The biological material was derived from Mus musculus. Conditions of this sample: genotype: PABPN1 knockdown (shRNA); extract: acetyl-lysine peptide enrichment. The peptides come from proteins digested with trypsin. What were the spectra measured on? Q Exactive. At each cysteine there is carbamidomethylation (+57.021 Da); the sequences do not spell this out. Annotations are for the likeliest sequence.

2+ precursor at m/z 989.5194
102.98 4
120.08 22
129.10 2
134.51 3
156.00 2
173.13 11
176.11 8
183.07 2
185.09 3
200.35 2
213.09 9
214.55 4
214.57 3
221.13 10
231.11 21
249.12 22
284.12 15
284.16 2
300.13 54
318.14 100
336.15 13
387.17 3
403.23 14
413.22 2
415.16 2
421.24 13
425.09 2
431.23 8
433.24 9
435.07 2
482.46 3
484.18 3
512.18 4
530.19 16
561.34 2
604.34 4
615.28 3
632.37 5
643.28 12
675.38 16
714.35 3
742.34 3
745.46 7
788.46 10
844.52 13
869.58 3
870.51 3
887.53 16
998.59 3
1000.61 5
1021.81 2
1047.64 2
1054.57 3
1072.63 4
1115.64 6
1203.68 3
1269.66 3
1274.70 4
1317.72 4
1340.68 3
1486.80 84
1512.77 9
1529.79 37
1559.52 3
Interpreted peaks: 433.24 = y4, 604.34 = y5, 675.38 = y6, 788.46 = y7, 887.53 = y8, 1000.61 = y9, 1115.64 = y10, 1317.72 = y12, 1529.79 = y14, 249.12 = b2, 336.15 = b3, 129.10 = y1-H2O, 870.51 = y8-NH3, 1512.77 = y14-NH3, 231.11 = b2-H2O, 318.14 = b3-H2O, 431.23 = b4-H2O, 714.35 = b7-H2O, 221.13 = a2, 185.09 = int. PD-CO, 213.09 = int. PD, 284.12 = int. PDA, 415.16 = int. PDAM, 530.19 = int. PDAMD, 643.28 = int. PDAMDI, 120.08 = imm. F
Rank 1: FTSIPDAMDIVLAK(+43.01)TNAK, probability 0.90
Mods: carbamylation on K14 | Elemental formula: C87H144N22O28S | Calculated mass: 1977.0241 Da | Bond coverage: 11 of 17 | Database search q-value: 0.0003